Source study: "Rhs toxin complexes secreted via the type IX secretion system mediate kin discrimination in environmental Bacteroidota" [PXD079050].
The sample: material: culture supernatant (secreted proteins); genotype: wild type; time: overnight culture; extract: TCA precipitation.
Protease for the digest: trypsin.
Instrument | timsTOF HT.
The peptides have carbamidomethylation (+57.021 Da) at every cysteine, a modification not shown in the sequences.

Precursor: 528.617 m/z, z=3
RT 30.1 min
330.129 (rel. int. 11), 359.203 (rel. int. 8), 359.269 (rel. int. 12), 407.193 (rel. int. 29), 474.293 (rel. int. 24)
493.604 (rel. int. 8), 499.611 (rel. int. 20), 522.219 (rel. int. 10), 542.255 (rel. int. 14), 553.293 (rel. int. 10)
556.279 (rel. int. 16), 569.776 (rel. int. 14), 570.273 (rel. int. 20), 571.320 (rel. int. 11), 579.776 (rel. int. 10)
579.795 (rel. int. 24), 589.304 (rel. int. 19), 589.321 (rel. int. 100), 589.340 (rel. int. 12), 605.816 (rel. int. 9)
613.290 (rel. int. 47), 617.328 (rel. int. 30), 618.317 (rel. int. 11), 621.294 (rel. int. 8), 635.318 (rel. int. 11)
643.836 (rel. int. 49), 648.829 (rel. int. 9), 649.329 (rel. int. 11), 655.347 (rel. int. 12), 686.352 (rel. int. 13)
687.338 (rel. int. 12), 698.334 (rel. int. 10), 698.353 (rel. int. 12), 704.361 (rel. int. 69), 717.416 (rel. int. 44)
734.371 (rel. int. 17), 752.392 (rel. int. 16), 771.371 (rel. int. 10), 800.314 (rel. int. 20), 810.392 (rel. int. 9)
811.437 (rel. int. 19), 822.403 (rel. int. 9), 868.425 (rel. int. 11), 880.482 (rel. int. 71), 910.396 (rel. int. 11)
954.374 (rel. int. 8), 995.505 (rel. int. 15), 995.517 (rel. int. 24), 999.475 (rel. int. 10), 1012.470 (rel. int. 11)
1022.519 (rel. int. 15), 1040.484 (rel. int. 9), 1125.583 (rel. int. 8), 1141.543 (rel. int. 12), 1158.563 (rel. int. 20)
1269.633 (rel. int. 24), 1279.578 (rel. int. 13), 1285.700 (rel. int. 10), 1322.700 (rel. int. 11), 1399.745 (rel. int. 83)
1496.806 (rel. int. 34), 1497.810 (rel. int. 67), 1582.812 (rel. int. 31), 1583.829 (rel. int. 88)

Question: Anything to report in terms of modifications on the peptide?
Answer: No, there is none to report.

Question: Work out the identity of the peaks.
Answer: y3 +VLK (359.269), y4 +D (474.293), y5 +D (589.321), y6 +K (717.416), y7 +Y (880.482), y8 +D (995.505), y9 +Y (1158.563), y9(2+) (579.795), y10(2+) +K (643.836), y11 +L (1399.745), y12 +P (1496.806), b5 (589.340), b6 +D (704.361), b8 +YK (995.517), b10(2+) +DD (613.290), y9-17 (1141.543), y10-17 (1269.633), y10-17(2+) (635.318), b5-18 (571.320), b6-18 (686.352), b6-17 (687.338), p (1583.829), int DDV (330.129), int KYD (407.193), int DYKD (522.219), int PLKYD (617.328)

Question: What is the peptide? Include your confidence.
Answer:
  SPLKYDYKDDVLK 99%

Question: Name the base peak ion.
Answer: Peak at m/z 589.321, assigned y5: the last 5 residues (DDVLK), charge 1+.

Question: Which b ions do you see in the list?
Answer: b5, b6, b8 and b10.

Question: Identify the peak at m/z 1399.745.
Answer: Ion: y11. m/z: 1399.745. Corresponds to the last 11 residues (LKYDYKDDVLK), charge 1+.

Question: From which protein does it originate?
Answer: Aminopeptidase N (D1631_07775, A0A3M7TEW1), residues 97 to 109; the same sequence is also encoded elsewhere (other genes: 1).